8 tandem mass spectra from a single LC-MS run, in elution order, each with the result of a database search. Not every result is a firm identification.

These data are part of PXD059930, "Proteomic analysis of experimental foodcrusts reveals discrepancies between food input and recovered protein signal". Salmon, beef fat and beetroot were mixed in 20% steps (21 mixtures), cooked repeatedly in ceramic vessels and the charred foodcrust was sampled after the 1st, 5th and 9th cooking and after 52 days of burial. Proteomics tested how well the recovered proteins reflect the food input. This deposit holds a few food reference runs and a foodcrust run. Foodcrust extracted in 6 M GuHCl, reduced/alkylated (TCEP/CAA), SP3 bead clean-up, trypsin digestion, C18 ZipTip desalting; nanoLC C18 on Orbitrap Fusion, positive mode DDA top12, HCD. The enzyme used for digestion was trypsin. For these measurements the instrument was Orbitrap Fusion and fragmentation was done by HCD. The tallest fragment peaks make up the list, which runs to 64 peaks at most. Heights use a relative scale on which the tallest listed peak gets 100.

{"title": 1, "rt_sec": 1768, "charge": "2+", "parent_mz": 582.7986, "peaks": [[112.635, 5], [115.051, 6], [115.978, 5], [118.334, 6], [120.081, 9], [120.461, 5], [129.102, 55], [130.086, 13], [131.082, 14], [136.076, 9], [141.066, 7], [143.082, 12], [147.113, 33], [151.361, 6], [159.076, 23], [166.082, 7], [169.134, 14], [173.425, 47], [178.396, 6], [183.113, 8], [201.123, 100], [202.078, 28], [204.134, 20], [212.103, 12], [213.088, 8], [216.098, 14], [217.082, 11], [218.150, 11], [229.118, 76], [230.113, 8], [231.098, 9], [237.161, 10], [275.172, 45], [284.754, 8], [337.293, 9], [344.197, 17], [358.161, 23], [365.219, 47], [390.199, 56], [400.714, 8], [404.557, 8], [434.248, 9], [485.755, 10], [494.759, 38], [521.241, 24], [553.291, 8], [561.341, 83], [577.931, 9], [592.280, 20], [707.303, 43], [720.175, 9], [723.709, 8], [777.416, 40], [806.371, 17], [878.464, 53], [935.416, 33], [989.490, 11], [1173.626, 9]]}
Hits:
1. ASQTSEPVFAK	99%
Interpreted peaks: immonium F at 120.081 | y_1-H2O at 129.102 | y_1-NH3 at 130.086 | a_2 at 131.082 | b_2-H2O at 141.066 | y_1 at 147.113 | b_2 at 159.076 | y_2-NH3 at 201.123 | y_2 at 218.150 | int(PVF) at 344.197 | y_3 at 365.219 | y_9-H2O 2+ at 494.759 | y_5 at 561.341 | y_7 at 777.416 | y_8 at 878.464 | y_9-NH3 at 989.490
Probably mixed in: VEEVDAMDAGK/2 at m/z 582.27, with y_2 at 204.134 | b_2 at 229.118 | y_3 at 275.172 | b_3 at 358.161 | y_4 at 390.199 | y_5 at 521.241 | y_6 at 592.280 | y_7 at 707.303 | y_8 at 806.371 | y_9 at 935.416

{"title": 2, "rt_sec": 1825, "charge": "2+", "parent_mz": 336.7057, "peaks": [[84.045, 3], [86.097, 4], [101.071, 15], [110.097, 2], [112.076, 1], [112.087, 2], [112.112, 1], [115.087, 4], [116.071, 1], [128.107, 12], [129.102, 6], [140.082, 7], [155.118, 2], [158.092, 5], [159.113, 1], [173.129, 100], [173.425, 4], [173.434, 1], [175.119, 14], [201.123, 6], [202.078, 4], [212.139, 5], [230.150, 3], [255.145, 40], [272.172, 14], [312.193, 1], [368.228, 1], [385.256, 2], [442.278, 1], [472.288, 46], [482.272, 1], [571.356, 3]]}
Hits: no peptide assigned

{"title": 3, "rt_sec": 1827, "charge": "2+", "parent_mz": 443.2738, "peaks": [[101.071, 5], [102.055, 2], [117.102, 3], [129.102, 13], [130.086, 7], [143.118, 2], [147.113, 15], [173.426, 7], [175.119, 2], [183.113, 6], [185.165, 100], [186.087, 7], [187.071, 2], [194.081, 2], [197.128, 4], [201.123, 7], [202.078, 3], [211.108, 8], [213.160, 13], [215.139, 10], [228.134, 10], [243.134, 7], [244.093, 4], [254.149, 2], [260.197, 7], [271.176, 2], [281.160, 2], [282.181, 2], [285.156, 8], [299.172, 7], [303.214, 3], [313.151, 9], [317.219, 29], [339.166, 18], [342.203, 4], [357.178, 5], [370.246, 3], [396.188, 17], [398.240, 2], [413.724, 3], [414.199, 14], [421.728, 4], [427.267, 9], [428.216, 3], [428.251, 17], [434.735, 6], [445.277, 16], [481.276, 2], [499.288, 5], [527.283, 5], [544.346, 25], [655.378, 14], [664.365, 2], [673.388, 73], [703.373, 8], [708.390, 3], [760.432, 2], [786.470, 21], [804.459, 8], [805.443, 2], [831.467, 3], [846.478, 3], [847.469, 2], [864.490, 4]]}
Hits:
1. VIEVQGIK	99%
Interpreted peaks: immonium Q at 101.071 | immonium E at 102.055 | y_1-H2O at 129.102 | y_1-NH3 at 130.086 | y_1 at 147.113 | a_2 at 185.165 | int(QG) at 186.087 | b_2 at 213.160 | int(IE-CO) at 215.139 | int(VQ) at 228.134 | int(IE) at 243.134 | y_2 at 260.197 | int(VQG) at 285.156 | int(QGI) at 299.172 | y_3 at 317.219 | int(EVQ-H2O) at 339.166 | b_3 at 342.203 | int(EVQ) at 357.178 | int(VQGI) at 398.240 | int(EVQG) at 414.199 | y_4-H2O at 427.267 | y_4-NH3 at 428.251 | y_4 at 445.277 | y_5 at 544.346 | y_6-H2O at 655.378 | y_6 at 673.388 | y_7 at 786.470

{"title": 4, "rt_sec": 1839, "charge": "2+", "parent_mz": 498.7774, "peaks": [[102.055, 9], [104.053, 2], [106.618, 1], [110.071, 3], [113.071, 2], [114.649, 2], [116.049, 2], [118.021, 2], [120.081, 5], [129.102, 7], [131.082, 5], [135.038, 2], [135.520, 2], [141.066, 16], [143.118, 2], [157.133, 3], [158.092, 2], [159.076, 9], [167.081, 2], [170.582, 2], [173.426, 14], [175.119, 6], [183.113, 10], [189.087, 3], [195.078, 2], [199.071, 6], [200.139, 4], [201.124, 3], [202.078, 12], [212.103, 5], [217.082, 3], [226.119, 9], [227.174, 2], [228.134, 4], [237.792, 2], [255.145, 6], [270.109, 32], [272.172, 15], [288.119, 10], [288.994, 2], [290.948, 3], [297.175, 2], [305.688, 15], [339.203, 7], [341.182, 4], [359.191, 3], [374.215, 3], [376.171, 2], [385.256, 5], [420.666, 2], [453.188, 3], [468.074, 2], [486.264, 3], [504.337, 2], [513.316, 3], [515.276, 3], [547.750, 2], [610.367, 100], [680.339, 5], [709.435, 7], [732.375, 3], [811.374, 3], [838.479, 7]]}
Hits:
1. TVEGPGPLAR	45%
Interpreted peaks: immonium E at 102.055 | y_1-NH3 at 158.092 | y_1 at 175.119 | b_2-H2O at 183.113 | b_2 at 201.124 | int(GPG) at 212.103 | y_6-NH3 2+ at 297.175 | y_6 2+ at 305.688 | int(GPLA) at 339.203 | y_5 at 513.316 | y_6 at 610.367

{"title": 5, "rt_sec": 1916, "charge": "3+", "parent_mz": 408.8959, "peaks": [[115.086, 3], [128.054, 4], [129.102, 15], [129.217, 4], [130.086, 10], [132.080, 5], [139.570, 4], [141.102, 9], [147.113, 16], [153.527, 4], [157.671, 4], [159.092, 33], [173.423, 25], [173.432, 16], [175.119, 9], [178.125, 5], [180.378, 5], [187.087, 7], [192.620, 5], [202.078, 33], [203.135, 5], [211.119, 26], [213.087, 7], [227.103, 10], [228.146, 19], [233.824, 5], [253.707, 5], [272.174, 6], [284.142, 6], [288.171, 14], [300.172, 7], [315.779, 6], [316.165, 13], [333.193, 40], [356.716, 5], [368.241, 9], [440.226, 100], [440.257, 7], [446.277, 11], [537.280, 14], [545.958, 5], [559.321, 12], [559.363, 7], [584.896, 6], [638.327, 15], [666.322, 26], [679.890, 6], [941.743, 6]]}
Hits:
1. ARPDPEIIWK	99%
Interpreted peaks: y_1-H2O at 129.102 | y_1-NH3 at 130.086 | y_1 at 147.113 | immonium W at 159.092 | b_2-NH3 at 211.119 | int(PD) at 213.087 | int(PE) at 227.103 | b_2 at 228.146 | int(IW-CO) at 272.174 | int(IW) at 300.172 | y_2-NH3 at 316.165 | y_2 at 333.193 | b_4 at 440.226 | y_3 at 446.277 | b_5 at 537.280 | y_4 at 559.363 | a_6 at 638.327 | b_6 at 666.322

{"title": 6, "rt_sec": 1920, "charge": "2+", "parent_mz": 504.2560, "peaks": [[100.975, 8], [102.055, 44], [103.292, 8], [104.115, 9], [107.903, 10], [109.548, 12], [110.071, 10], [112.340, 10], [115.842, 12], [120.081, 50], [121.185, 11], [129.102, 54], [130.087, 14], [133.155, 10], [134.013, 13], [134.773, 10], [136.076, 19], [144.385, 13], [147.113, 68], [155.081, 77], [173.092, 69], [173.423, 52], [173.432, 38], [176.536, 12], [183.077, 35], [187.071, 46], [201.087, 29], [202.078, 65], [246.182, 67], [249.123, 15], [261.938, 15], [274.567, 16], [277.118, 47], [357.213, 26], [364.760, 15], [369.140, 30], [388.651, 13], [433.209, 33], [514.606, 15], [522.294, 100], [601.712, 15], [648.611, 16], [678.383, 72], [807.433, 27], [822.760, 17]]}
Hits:
1. EAEGVFEVK	90%
Interpreted peaks: a_1 at 102.055 | immonium F at 120.081 | y_1-H2O at 129.102 | y_1-NH3 at 130.087 | y_1 at 147.113 | a_2 at 173.092 | b_2-H2O at 183.077 | int(EG) at 187.071 | b_2 at 201.087 | y_2 at 246.182 | int(FE-CO) at 249.123 | int(FE) at 277.118 | y_3-H2O at 357.213 | b_4-H2O at 369.140 | int(EGVF) at 433.209 | y_4 at 522.294 | y_6 at 678.383 | y_7 at 807.433

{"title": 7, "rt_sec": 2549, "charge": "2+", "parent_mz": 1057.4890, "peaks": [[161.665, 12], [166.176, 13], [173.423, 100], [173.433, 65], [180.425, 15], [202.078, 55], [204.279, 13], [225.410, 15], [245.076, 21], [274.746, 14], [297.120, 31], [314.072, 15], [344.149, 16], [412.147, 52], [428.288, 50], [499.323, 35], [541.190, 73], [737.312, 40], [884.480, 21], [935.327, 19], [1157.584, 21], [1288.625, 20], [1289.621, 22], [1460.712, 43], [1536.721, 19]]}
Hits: unidentified

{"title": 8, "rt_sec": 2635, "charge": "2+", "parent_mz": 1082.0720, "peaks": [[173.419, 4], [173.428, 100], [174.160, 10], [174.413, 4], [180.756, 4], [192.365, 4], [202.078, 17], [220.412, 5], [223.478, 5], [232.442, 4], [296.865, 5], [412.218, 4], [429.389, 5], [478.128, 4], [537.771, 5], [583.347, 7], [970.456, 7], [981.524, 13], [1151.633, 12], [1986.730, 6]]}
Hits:
1. VLAENEWGIGLPAETPEPLK	60%
Interpreted peaks: y_5 at 583.347 | y_9 at 981.524 | y_11 at 1151.633